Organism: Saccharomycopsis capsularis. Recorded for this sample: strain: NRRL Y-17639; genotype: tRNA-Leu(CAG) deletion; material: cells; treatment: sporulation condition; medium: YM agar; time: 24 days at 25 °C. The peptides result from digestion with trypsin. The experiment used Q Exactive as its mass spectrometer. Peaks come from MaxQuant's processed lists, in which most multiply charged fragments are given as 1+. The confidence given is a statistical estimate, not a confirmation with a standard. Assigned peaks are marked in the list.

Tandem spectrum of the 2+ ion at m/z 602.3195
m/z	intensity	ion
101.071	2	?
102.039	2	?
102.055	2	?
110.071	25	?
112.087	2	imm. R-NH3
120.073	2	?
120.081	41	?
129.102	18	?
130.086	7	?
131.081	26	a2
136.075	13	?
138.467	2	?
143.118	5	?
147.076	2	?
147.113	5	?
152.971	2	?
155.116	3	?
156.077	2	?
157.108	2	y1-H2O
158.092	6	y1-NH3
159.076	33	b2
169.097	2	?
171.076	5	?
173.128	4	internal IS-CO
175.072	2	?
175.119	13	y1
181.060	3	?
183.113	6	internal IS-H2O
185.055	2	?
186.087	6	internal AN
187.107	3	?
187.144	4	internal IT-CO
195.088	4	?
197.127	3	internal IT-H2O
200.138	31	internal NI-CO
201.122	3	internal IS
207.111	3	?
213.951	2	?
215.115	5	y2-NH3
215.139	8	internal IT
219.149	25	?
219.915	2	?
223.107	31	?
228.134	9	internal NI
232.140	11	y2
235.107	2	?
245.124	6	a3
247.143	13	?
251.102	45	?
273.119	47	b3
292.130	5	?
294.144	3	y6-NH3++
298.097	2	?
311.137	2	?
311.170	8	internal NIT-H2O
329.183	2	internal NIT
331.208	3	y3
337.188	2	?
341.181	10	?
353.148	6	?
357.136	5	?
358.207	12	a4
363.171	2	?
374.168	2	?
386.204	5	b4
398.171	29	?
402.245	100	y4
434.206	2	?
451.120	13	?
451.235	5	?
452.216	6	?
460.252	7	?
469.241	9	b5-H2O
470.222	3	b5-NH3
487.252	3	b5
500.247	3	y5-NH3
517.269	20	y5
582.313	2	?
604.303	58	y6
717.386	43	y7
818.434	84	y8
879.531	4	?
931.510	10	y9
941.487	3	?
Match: SANITISN(deam)AVGR
Posterior probability: 99%
Elemental formula: C49H86N16O19; Error: -0.9 ppm; Bond coverage: 10 of 11; Protein: non-chaperonin molecular chaperone ATPase (DASC09_016830, A0AAV5QHV0); Location: 499-510; Measured neutral mass: 1202.624 Da